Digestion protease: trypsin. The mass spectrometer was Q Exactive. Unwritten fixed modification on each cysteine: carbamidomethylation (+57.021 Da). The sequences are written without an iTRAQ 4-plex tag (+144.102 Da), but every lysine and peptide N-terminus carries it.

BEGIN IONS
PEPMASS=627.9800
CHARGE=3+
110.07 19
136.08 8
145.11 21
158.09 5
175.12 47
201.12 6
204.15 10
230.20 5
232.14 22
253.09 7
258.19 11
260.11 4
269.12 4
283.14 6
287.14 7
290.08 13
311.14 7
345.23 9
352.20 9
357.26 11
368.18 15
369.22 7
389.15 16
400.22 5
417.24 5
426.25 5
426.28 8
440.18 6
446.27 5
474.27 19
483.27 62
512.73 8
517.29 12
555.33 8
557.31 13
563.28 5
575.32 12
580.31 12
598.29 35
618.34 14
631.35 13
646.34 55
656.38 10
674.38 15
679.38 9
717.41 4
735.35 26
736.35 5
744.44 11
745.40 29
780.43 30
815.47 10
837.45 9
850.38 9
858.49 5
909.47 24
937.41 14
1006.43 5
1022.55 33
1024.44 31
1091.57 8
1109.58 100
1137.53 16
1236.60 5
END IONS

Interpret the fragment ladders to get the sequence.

At charge 3+, a precursor m/z of 627.9800 gives a neutral mass of 1880.918 Da.

y ions in order from the C-terminus, measured from water plus a proton (19.018):
y1 175.12: +156.10 = R
y3 369.22: +194.10 = possibly G + H, or P + P
y4 426.25: +57.03 = G
y5 483.27: +57.02 = G
y6 598.29: +115.02 = D
y7 735.35: +137.06 = H
y8 850.38: +115.03 = D
y9 937.41: +87.03 = S
y10 1024.44: +87.03 = S
y11 1137.53: +113.09 = L/I
y12 1236.60: +99.07 = V
From the last y ion to the whole peptide (MH+): 645.33 = a gap of unknown composition

b series, reading in from the N-terminus, initial value a proton (1.007):
b1 258.19: +257.18 = L/I with the terminal +144.10
b2 357.26: +99.07 = V
b3 517.29: +160.03 = C(+57.02)
b4 646.34: +129.05 = E
b5 745.40: +99.06 = V
b6 858.49: +113.09 = L/I

Sequence with mass gaps: LVCEVLSSDHDGG{194.10}R. L = Leu or Ile.

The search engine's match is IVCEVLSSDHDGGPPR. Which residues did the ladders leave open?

194.10 Da is PP, whose residues add up to 194.106.
Peptide mass: 1880.917 Da (calculated).

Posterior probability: 0.99
Peak annotations: y1 (175.12), y3 (369.22), y4 (426.25), y5 (483.27), y6 (598.29), y7 (735.35), y7^2 (368.18), y8 (850.38), y9 (937.41), y10 (1024.44), y10^2 (512.73), y11 (1137.53), y12 (1236.60), b1 (258.19), b2 (357.26), b3 (517.29), b4 (646.34), b5 (745.40), b6 (858.49), y1-NH3 (158.09), y3-NH3 (352.20), y10-H2O (1006.43), a1 (230.20), a4 (618.34), a5 (717.41), int. LS (201.12), int. DH (253.09), int. VC (260.11), int. CE (290.08), int. VCE (389.15), imm(H) (110.07), intact tag (145.11)